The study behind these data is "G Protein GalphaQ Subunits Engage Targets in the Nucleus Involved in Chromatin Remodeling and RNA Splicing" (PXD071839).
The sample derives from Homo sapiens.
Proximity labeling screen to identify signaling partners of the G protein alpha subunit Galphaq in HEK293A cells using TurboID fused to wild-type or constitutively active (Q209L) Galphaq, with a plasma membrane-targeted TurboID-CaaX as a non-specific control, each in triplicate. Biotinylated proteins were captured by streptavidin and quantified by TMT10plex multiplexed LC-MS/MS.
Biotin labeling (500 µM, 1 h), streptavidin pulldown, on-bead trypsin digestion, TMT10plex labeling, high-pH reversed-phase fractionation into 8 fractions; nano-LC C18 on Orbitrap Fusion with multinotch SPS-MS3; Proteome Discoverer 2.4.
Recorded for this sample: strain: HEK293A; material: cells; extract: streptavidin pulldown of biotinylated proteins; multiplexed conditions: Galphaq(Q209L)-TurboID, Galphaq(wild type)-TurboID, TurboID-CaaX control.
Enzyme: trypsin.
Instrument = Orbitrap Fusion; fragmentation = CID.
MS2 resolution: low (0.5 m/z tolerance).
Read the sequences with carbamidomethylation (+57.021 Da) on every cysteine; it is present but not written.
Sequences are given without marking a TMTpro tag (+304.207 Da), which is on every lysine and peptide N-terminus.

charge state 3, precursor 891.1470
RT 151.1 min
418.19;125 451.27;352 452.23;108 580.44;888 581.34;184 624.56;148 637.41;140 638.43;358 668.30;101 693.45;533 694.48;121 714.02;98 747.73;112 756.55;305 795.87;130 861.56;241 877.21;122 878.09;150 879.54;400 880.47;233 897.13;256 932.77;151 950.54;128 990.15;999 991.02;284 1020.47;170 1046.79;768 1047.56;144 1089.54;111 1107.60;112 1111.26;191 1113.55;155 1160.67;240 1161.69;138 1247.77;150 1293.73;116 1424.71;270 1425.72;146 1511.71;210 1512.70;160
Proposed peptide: ILGSDTESWMSPLAWLEK - 99%
PTMs: only the fixed ones
Theoretical neutral mass: 2670.4224 Da
Matched intensity: 85%
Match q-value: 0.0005
From protein: Sperm-associated antigen 5 (SPAG5, Q96R06)
Residues whose order the peaks leave open: L2-E7, P12-L13
Peak labels: 418.19: b1, 451.27: y1, 452.23: y1 M+1, 580.44: y2, 581.34: y2 M+1, 624.56: y8^2, 638.43: b9-18^2, 693.45: y3, 694.48: y3 M+1, 756.55: b11^2, 795.87: b12-18^2, 861.56: b13^2 or y4-18, 879.54: y4, 880.47: y4 M+1, 897.13: b14^2, 950.54: y5, 990.15: b15^2, 1020.47: b7, 1046.79: b16^2, 1089.54: b8-18, 1107.60: b8, 1111.26: b17^2, 1160.67: y7, 1161.69: y7 M+1, 1247.77: y8, 1293.73: b9, 1424.71: b10, 1425.72: b10 M+1, 1511.71: b11, 1512.70: b11 M+1